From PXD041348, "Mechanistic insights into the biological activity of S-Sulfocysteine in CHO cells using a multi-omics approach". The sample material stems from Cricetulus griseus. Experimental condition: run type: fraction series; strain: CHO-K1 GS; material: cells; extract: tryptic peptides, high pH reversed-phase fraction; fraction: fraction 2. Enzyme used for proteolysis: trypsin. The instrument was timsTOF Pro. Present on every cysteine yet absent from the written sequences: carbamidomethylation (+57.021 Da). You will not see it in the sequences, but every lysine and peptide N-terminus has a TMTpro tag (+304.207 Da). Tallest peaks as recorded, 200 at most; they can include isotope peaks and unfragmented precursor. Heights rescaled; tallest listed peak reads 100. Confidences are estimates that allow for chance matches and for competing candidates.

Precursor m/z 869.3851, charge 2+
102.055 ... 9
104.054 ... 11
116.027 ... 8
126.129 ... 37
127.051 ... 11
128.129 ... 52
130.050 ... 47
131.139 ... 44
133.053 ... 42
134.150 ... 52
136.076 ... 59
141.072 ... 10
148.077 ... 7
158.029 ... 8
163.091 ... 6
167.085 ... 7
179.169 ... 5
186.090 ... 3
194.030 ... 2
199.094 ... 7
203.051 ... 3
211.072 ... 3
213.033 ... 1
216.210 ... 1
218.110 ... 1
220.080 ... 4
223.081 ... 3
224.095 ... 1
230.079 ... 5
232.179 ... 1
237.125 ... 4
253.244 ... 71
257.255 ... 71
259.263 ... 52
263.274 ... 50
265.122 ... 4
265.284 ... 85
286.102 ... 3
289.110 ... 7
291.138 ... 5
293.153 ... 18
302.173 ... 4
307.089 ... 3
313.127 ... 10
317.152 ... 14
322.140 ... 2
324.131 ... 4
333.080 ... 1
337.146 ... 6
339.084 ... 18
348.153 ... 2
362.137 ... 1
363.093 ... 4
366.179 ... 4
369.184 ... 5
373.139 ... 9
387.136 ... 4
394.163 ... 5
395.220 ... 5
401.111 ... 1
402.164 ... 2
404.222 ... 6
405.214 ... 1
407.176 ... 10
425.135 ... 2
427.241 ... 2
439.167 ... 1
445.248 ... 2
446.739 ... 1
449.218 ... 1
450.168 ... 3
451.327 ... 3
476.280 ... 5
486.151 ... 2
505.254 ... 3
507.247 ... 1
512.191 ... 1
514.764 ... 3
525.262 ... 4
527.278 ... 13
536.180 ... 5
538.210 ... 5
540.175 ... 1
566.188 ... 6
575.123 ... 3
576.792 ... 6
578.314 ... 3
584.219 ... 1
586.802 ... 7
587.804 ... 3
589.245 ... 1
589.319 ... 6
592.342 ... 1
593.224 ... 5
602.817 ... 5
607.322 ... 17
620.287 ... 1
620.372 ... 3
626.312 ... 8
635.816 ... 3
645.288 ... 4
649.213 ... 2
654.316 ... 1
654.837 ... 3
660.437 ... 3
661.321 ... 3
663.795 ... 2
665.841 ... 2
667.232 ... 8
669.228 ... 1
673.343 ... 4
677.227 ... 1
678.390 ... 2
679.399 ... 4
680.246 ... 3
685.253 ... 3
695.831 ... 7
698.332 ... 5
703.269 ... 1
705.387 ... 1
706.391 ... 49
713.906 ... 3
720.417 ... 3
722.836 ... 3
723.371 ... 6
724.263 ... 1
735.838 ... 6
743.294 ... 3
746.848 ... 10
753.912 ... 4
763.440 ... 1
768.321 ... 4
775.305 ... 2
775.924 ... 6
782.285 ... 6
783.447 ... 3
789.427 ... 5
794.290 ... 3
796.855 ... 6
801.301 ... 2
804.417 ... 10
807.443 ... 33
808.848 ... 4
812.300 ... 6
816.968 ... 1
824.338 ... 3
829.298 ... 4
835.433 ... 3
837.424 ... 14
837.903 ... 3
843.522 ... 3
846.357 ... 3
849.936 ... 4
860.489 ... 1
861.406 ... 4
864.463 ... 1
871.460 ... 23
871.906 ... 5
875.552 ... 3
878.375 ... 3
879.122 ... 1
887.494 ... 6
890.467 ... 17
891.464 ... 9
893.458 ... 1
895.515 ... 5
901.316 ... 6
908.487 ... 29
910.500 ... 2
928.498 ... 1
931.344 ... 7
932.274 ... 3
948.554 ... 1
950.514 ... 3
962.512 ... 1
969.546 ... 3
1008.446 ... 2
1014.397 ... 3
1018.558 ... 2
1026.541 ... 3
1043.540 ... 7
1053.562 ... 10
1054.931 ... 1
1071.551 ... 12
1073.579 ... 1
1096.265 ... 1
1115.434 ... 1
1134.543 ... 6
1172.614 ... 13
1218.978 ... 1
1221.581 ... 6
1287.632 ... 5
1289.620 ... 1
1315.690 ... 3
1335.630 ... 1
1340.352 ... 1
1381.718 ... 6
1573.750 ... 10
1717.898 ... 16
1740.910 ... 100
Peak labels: 566.188 [y5], 667.232 [y6 +T], 931.344 [y8 +TY], 476.280 [b2 +GN], 607.322 [b3 +M], 706.391 [b4 +V], 807.443 [b5 +T], 908.487 [b6 +T], 1071.551 [b7 +Y], 1172.614 [b8 +T], 1287.632 [b9 +D], 186.090 [y2-H2O], 812.300 [y7-H2O], 1014.397 [y9-H2O], 589.319 [b3-H2O], 789.427 [b5-H2O], 890.467 [b6-H2O], 302.173 [int(VTT)], 540.175 [int(YTDC)], 104.054 [Imm-M], 136.076 [Imm-Y], 126.129 [reporter], 128.129 [reporter], 131.139 [reporter], 134.150 [reporter], 891.464 [b6-H2O isotope]
Proposed sequence: GNMVTTYTDCSGQ
Match probability: 0.99
Calculated mass: 1736.7670 Da
Share of listed intensity explained: 29%
Measured neutral mass: 1736.756 Da